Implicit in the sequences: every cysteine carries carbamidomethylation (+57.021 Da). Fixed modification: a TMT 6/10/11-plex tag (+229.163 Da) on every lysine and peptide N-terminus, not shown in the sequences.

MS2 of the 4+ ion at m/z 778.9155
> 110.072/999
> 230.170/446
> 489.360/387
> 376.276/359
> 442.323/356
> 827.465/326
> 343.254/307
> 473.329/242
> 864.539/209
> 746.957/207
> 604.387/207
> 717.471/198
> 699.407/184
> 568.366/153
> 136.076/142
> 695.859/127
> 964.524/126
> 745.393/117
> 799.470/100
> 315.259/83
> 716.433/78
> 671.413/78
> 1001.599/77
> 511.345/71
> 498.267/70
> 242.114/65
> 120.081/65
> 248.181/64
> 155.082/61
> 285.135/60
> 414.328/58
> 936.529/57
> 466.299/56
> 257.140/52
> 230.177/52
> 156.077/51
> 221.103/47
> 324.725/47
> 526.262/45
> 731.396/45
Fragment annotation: 376.28: y1; 489.36: y2; 604.39: y3; 717.47: y4; 864.54: y5; 1001.60: y6; 343.25: b1; 442.32: b2; 511.35: b3; 568.37: b4; 699.41: b5; 827.47: b6; 964.52: b7; 695.86: b13++; 745.39: b14++; 315.26: a1; 414.33: a2; 671.41: a5; 799.47: a6; 936.53: a7; 155.08: int PG; 242.11: int PGS; 257.14: int HF-CO; 285.14: int HF; 110.07: immonium H; 120.08: immonium F; 136.08: immonium Y; 230.17: whole tag
Proposed peptides:
#1 LVS(-h2o)GMQHPGSAGGVYETTQHFIDIK, probable
Mods: dehydration on S3; Share of listed intensity explained: 84%; Source protein: Protein ERGIC-53 (LMAN1, P49257); Neutral mass: 3111.633 Da

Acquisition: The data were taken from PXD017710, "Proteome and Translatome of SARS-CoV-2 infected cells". Material from Homo sapiens was analysed. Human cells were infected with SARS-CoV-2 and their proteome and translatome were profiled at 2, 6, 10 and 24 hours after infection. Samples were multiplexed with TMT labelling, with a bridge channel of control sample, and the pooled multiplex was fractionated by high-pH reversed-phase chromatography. Experimental condition: run type: fraction series; material: cells; fraction: 8. The sample was digested using trypsin. Mass spectrometer: Q Exactive HF. Fragmentation method: HCD.